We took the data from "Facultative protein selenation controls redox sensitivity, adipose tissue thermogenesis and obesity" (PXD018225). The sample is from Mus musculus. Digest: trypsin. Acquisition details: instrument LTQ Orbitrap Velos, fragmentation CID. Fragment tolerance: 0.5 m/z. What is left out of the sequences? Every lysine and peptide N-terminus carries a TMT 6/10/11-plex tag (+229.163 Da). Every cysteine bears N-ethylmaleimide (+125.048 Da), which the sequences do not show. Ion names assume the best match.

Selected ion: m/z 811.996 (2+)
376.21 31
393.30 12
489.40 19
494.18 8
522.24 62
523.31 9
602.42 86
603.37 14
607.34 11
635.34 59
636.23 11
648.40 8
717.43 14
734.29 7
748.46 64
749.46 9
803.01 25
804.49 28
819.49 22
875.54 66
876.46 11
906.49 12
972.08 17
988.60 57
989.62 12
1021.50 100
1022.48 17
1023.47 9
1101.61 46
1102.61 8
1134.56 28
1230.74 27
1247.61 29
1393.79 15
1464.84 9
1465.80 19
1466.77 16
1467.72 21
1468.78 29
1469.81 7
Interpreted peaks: [(376.21, "y1"), (393.30, "b1"), (489.40, "y2"), (494.18, "a2"), (522.24, "b2"), (523.31, "b2 iso1"), (602.42, "y3"), (603.37, "y3 iso1"), (607.34, "a3"), (635.34, "b3"), (636.23, "b3 iso1"), (717.43, "y4"), (748.46, "b4"), (749.46, "b4 iso1"), (803.01, "p-H2O++"), (804.49, "y5"), (819.49, "b5"), (875.54, "y6"), (876.46, "y6 iso1"), (906.49, "b6"), (988.60, "y7"), (989.62, "y7 iso1"), (1021.50, "b7"), (1022.48, "b7 iso1"), (1101.61, "y8"), (1102.61, "y8 iso1"), (1134.56, "b8"), (1230.74, "y9"), (1247.61, "b9")]
Peptide call: YEIIASDLLK
Assignment confidence: confident, 99%
Modifications: only the fixed ones | Monoisotopic mass: 1621.9697 Da | Share of listed intensity explained: 85% | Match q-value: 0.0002 | Precursor neutral mass: 1621.977 Da | Residues the ladder does not order: none